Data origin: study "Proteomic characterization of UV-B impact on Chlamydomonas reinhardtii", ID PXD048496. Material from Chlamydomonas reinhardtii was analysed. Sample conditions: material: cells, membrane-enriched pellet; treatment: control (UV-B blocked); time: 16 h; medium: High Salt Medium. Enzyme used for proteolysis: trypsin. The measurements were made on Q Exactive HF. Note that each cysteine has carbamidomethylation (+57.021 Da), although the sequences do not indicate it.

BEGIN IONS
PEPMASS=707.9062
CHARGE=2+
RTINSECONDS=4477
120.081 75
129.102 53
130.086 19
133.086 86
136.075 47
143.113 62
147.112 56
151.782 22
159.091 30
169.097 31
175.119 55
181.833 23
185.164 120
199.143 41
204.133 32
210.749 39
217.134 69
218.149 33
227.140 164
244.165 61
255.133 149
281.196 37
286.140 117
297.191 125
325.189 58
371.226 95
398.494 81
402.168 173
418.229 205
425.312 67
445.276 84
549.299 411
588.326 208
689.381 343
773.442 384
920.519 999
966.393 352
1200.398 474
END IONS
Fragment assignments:
147.11 → y1 +K
204.13 → y2 +G
445.28 → y5 +GLA
773.44 → y9
920.52 → y10 +F
129.10 → y1-H2O
130.09 → y1-NH3
371.23 → y4-NH3
120.08 → imm. F
Leading candidate: AVPAGVFGSLAGLAGK [90%]
Elemental formula: C65H107N17O18
Backbone bonds with an ion: 5 of 15
Source protein: Uncharacterized protein (CHLRE_12g513500v5, A0A2K3D3K4)
Protein positions: 895-910
Species: Chlamydomonas reinhardtii
Neutral mass: 1413.798 Da
Order taken from the database: A1-V6, G8-A11, G12-A14